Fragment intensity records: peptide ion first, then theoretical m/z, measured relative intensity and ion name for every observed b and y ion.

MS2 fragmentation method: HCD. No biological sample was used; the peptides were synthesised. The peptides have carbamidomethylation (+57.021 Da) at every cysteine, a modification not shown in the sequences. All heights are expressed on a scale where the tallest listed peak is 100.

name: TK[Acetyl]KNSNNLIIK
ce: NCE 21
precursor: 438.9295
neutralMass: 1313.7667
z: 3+
mzs: [147.113, 243.686, 257.653, 260.197, 300.708, 301.169, 358.190, 373.281, 400.255, 401.245, 415.212, 458.267, 471.754, 486.365, 514.298, 528.296, 600.408, 601.330, 607.367, 714.451, 715.373, 801.483, 829.416, 942.500, 1055.584]
intensities: [72, 9, 10, 57, 10, 16, 23, 100, 4, 9, 43, 9, 47, 55, 19, 14, 79, 6, 40, 24, 4, 9, 20, 12, 8]
annotation: ["y(1)", "y(4)++", "b(4)++", "y(2)", "y(5)++", "b(5)++", "b(6)++", "y(3)", "b(3)", "y(7)++", "b(7)++", "y(8)++", "b(8)++", "y(4)", "b(4)", "b(9)++", "y(5)", "b(5)", "y(10)++", "y(6)", "b(6)", "y(7)", "b(7)", "b(8)", "b(9)"]

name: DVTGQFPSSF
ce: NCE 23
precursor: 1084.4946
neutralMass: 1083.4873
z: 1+
mzs: [316.150, 437.203, 501.230, 584.271, 648.299, 712.330, 745.352, 769.352, 832.384, 870.399, 919.416]
intensities: [2, 73, 18, 52, 100, 3, 5, 10, 6, 17, 14]
annotation: ["b(3)", "y(4)", "b(5)", "y(5)", "b(6)", "y(6)", "b(7)", "y(7)", "b(8)", "y(8)", "b(9)"]

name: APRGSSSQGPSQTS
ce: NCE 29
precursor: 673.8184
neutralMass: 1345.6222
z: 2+
mzs: [207.098, 325.198, 335.156, 414.702, 463.228, 469.252, 506.744, 519.241, 556.284, 570.773, 576.262, 621.297, 643.316, 771.374, 828.396, 1012.481, 1140.539]
intensities: [24, 7, 10, 6, 8, 9, 20, 23, 13, 43, 32, 56, 19, 100, 92, 35, 29]
annotation: ["y(2)", "b(3)", "y(3)", "b(9)++", "b(10)++", "b(5)", "b(11)++", "y(5)", "b(6)", "b(12)++", "y(6)", "b(13)++", "b(7)", "b(8)", "b(9)", "b(11)", "b(12)"]

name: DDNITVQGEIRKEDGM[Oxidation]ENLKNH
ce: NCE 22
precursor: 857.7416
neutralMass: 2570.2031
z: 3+
mzs: [156.077, 270.120, 345.104, 458.188, 559.236, 807.392, 893.431, 957.460, 958.441, 1006.995, 1057.518, 1151.553, 1208.574]
intensities: [43, 29, 57, 29, 14, 43, 43, 43, 29, 29, 100, 29, 14]
annotation: ["y(1)", "y(2)", "b(3)", "b(4)", "b(5)", "b(14)++", "y(15)++", "y(16)++", "y(8)", "y(17)++", "y(18)++", "b(20)++", "b(21)++"]

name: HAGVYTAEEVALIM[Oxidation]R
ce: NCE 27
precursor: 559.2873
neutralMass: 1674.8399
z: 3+
mzs: [175.119, 209.103, 266.125, 274.665, 310.183, 315.156, 322.154, 350.674, 359.718, 365.193, 415.196, 435.238, 479.717, 528.257, 529.251, 548.323, 564.770, 619.360, 629.304, 700.341, 718.428, 829.384, 847.471, 958.427, 976.513, 1047.550, 1057.495, 1128.532, 1241.616]
intensities: [7, 4, 1, 5, 4, 2, 14, 7, 5, 8, 17, 49, 24, 14, 19, 55, 8, 100, 22, 41, 32, 39, 22, 80, 9, 2, 8, 11, 2]
annotation: ["y(1)", "b(2)", "b(3)", "y(4)++", "y(5)++", "b(6)++", "y(2)", "b(7)++", "y(6)++", "b(4)", "b(8)++", "y(3)", "b(9)++", "b(5)", "b(10)++", "y(4)", "b(11)++", "y(5)", "b(6)", "b(7)", "y(6)", "b(8)", "y(7)", "b(9)", "y(8)", "y(9)", "b(10)", "b(11)", "b(12)"]